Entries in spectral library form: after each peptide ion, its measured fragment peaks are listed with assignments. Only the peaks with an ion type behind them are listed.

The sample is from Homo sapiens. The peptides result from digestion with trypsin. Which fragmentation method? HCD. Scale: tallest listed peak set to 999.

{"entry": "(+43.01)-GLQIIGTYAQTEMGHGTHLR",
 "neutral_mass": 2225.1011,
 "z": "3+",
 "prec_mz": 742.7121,
 "mz": [101.07, 136.08, 143.12, 171.11, 175.12, 186.13, 214.12, 242.15, 288.20, 342.18, 455.26, 583.34, 669.32, 669.83, 720.39, 750.85, 751.35, 777.41, 801.38, 820.88, 821.39, 829.89, 830.39, 877.42, 886.44, 886.94, 908.46, 942.97, 943.48, 1037.49, 1138.54, 1266.59],
 "intensity": [158, 128, 147, 170, 148, 125, 683, 284, 74, 999, 336, 197, 139, 170, 60, 121, 151, 284, 129, 119, 230, 513, 785, 177, 390, 629, 100, 139, 210, 147, 159, 61],
 "assignment": ["Imm-Q", "Imm-Y", "internal IG-CO", "internal IG", "y1", "a2", "b2", "internal LQ", "y2", "b3", "b4", "y5", "y12^2+", "y12^2+ 13C", "y6", "y13^2+", "y13^2+ 13C", "y7", "y14^2+", "y15-H2O^2+", "y15-NH3^2+", "y15^2+", "y15^2+ 13C", "y16-H2O^2+", "y16^2+", "y16^2+ 13C", "y8", "y17^2+", "b9-NH3", "y9", "y10", "y11"]}
Match confidence: almost certain, 99%

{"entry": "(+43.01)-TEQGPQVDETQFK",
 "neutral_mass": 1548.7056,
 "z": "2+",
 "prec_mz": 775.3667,
 "mz": [101.07, 102.06, 120.08, 129.10, 130.09, 145.06, 147.11, 186.09, 203.10, 213.09, 226.12, 230.11, 231.10, 240.10, 256.09, 258.11, 274.10, 283.14, 294.18, 359.16, 459.19, 523.29, 546.28, 629.81, 652.33, 767.36, 866.43, 977.46, 1091.54, 1148.56, 1259.59],
 "intensity": [320, 187, 132, 318, 224, 136, 439, 150, 266, 121, 424, 110, 403, 401, 466, 237, 117, 292, 435, 245, 316, 366, 441, 358, 361, 999, 523, 149, 625, 820, 126],
 "assignment": ["Imm-Q", "Imm-E", "Imm-F", "y1-H2O", "y1-NH3", "b1", "y1", "internal QG", "internal ET-CO", "internal ET-H2O", "internal PQ", "internal TQ", "internal ET", "internal EQ-H2O", "b2-H2O", "internal EQ", "b2", "internal QGP", "y2", "internal ETQ", "b4", "y4", "y9^2+", "y11-H2O^2+", "y5", "y6", "y7", "y8-NH3", "y9", "y10", "y11-NH3"]}
Match confidence: almost certain, 99%